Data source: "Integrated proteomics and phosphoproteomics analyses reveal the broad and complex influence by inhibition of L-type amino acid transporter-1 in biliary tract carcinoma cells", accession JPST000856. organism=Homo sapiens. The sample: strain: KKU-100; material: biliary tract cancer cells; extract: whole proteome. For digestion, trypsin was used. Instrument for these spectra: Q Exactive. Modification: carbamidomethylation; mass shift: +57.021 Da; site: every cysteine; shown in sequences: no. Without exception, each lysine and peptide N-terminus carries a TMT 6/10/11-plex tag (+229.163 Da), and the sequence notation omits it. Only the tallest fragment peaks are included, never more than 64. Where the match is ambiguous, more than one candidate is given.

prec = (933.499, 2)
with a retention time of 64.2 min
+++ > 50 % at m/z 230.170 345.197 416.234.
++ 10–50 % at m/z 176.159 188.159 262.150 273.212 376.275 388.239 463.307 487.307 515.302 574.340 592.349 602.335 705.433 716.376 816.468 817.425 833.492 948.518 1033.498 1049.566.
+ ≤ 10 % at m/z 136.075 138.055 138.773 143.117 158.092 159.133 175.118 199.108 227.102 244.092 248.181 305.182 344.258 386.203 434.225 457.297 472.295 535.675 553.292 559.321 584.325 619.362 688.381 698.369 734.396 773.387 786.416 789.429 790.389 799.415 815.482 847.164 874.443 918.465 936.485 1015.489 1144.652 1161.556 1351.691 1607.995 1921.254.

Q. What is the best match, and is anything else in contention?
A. DAVSNTTN[Deamidated]QLESK (0.99)

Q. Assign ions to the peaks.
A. 376.275 y(1), 463.307 y(2), 592.349 y(3), 705.433 y(4), 833.492 y(5), 948.518 y(6), 1049.566 y(7), 1351.691 y(10), 345.197 b(1), 416.234 b(2), 515.302 b(3), 602.335 b(4), 716.376 b(5), 817.425 b(6), 918.465 b(7), 1033.498 b(8), 1161.556 b(9), 574.340 y(3)-H2O, 815.482 y(5)-H2O, 816.468 y(5)-NH3, 584.325 b(4)-H2O, 698.369 b(5)-H2O, 799.415 b(6)-H2O, 1015.489 b(8)-H2O, 388.239 a(2), 487.307 a(3), 688.381 a(5), 789.429 a(6), 244.092 N[Deamidated]Q internal, 230.170 intact tag

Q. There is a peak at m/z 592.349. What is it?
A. m/z 592.349 is assigned as y(3), that is, the last 3 residues (ESK), charge 1+.

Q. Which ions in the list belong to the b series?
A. b1, b2, b3, b4, b5, b6, b7, b8 and b9.